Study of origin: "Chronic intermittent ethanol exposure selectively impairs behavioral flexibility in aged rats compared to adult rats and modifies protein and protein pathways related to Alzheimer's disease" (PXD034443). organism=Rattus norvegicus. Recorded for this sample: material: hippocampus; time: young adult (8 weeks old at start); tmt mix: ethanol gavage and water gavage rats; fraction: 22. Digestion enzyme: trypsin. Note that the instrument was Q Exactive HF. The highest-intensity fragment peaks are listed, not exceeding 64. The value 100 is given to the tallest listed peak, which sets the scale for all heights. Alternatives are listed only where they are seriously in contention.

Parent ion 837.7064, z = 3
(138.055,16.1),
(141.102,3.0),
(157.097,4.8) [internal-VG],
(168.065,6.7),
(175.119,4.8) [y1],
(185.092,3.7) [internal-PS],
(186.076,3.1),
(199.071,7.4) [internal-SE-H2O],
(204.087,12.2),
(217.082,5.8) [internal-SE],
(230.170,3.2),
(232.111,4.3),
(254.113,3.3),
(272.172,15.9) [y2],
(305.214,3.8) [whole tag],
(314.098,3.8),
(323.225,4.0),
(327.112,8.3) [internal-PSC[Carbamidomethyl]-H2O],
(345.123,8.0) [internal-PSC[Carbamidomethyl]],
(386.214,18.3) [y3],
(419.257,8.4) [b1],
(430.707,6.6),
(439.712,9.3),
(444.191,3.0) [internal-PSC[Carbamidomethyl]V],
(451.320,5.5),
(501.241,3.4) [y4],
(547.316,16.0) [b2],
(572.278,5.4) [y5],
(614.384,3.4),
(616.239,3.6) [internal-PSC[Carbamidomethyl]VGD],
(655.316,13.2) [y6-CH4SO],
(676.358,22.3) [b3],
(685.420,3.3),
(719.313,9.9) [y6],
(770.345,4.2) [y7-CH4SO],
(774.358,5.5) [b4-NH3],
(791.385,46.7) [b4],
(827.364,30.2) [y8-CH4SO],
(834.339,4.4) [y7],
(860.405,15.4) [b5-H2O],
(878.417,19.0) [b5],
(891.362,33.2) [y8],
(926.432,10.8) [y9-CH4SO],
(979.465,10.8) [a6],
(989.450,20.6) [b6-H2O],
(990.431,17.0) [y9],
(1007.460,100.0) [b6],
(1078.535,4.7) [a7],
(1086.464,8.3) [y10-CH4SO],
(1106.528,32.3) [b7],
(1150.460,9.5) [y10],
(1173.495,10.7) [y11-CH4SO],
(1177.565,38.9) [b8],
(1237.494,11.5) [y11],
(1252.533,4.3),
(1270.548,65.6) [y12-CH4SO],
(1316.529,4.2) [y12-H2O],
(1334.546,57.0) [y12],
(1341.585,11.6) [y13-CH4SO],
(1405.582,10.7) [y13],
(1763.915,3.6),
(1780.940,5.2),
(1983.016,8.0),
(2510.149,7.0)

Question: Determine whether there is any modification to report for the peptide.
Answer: Yes, a TMTpro tag on the N-terminus, carbamidomethylation on C11 and oxidation on M15.

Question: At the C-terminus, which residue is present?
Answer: That is arginine (R).

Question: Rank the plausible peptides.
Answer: [TMTpro]-NQEDSEVAPSC[Carbamidomethyl]VGDM[Oxidation]ADNPR - 0.99